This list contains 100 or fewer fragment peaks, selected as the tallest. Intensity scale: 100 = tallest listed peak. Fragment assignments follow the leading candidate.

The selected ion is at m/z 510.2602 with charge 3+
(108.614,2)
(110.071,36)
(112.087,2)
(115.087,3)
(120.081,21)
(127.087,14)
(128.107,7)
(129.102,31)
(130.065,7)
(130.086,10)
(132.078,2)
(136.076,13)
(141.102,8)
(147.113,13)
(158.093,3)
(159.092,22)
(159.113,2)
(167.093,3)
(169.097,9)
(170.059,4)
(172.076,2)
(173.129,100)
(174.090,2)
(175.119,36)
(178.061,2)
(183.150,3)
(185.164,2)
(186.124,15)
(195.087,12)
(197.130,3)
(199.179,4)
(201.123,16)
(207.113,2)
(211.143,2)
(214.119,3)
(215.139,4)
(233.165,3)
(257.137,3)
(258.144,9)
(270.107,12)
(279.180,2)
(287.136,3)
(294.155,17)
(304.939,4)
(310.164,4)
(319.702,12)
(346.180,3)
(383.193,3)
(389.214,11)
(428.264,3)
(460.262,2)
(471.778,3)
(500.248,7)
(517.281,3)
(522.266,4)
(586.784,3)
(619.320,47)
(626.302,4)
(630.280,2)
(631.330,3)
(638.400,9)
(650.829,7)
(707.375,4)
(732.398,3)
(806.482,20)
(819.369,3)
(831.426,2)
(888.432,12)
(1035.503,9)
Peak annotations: [(147.113, "y1"), (389.214, "y3"), (888.432, "y8"), (1035.503, "y9"), (586.784, "y10++"), (201.123, "b2"), (129.102, "y1-H2O"), (130.086, "y1-NH3"), (258.144, "y2-NH3"), (500.248, "y4-NH3"), (173.129, "a2"), (167.093, "internal GH-CO"), (195.087, "internal GH"), (294.155, "internal VGH"), (110.071, "imm(H)"), (120.081, "imm(F)"), (159.092, "imm(W)")]
Leading candidate: SLVGHFGGAWQNQK (near certain, 99%)
Modifications: none
Mass error: +0.3 ppm
Species: Dreissena polymorpha
Observed mass: 1527.759 Da

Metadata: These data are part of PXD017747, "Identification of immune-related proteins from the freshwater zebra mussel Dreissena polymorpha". Material from Dreissena polymorpha was analysed. The digesting enzyme was trypsin. Measurements were performed with Q Exactive HF as the instrument.